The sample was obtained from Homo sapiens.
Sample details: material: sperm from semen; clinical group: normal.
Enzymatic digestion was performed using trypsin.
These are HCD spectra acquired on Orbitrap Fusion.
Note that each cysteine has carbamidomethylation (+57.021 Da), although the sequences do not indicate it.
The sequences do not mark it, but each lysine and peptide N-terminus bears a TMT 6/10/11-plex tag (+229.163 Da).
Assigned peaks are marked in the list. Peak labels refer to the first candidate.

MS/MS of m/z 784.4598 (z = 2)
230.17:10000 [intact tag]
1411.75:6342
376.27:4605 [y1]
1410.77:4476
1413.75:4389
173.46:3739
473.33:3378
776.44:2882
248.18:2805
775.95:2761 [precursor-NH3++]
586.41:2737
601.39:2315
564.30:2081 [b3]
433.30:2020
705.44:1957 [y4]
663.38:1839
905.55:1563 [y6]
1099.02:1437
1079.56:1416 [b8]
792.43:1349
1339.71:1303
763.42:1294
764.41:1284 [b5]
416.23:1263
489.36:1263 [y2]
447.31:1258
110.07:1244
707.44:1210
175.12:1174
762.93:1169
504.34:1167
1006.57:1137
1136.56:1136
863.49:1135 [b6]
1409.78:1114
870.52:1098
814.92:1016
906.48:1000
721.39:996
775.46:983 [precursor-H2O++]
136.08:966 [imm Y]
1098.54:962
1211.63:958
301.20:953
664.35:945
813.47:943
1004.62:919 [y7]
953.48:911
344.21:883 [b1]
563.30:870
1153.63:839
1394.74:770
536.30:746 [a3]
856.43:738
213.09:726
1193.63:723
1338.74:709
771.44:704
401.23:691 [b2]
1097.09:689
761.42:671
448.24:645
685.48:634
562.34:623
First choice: NGYVTVSEIK
Certainty: very high
Mods: only the fixed ones | Molecular formula: C65[13C]8H120N14[15N]2O21 | Theoretical neutral mass: 1566.9023 Da | Precursor error: +1.7 ppm | Explained intensity: 31% | Bond coverage: 8 of 9 | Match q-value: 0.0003 | Protein: Vacuolar-sorting protein SNF8 (SNF8, Q96H20) | Location: 190-199 | Taxon: Homo sapiens | Observed mass: 1566.905 Da | Stretches of unproven order: S7-E8